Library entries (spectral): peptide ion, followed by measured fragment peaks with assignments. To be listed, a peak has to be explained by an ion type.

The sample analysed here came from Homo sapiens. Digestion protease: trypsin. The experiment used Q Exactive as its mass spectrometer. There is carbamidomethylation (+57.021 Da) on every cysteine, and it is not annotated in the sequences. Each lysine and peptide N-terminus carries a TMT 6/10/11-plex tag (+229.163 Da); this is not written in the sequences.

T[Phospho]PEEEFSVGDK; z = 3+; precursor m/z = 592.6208
120.080[999] "imm(F)"
159.112[137] "internal-SV-CO"
187.107[52] "internal-SV"
207.112[69] "internal-FS-CO"
217.096[92] "internal-FS-H2O"
230.170[584] "tag ion"
235.107[49] "internal-FS"
241.081[58] "internal-EE-H2O"
259.092[42] "internal-EE"
376.275[738] "y1"
410.258[39] "b2-H3PO4"
411.183[438] "b1"
491.302[196] "y2"
508.237[38] "b2"
539.302[61] "b3-H3PO4"
548.323[931] "y3"
609.284[39] "a3"
637.277[175] "b3"
647.390[128] "y4"
668.346[98] "b4-H3PO4"
734.424[117] "y5"
738.327[57] "a4"
766.321[183] "b4"
797.385[152] "b5-H3PO4"
867.368[31] "a5"
877.350[32] "b5-H2O"
895.361[224] "b5"
1031.487[49] "b7-H3PO4"
1111.455[61] "b7-H2O"
Confidence: confident